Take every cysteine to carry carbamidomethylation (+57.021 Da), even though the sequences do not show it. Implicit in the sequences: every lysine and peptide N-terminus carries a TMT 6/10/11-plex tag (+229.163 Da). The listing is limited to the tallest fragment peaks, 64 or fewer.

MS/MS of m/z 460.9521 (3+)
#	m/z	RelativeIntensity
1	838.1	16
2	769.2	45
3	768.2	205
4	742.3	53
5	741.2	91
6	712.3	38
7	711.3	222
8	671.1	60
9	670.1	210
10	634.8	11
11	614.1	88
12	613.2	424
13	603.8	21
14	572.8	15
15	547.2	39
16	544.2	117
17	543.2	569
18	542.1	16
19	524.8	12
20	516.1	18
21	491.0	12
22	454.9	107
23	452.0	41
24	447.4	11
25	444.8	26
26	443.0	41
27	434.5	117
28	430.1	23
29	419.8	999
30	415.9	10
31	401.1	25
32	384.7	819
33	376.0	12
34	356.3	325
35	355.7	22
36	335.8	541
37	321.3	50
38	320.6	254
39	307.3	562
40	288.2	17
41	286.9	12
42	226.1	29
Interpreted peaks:
401.1,y3
516.1,y4
613.2,y5
307.3,y5²⁺
670.1,y6
335.8,y6²⁺
741.2,y7
419.8,y8²⁺
430.1,b2
543.2,b3
320.6,b4²⁺
711.3,b5
356.3,b5²⁺
768.2,b6
384.7,b6²⁺
547.2,b9²⁺
603.8,b10²⁺
454.9,precursor-H2O³⁺
544.2,b3+i
614.1,y5+i
671.1,y6+i
712.3,b5+i
742.3,y7+i
769.2,b6+i
Best hit: VTLPAGPDILR, 0.99
Elemental formula: C60[13C]4H110N15[15N]O17 | Calculated monoisotopic mass: 1379.8339 Da | Error: +0.4 ppm | Organism: Mus musculus

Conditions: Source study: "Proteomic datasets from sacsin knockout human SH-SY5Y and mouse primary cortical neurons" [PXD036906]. Species of origin: Mus musculus. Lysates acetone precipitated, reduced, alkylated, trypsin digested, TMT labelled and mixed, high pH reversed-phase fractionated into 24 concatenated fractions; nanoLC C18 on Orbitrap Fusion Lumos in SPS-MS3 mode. The digestion used trypsin. Peptide fragmentation: CID. Low-resolution MS/MS; allow 0.5 m/z on fragment masses.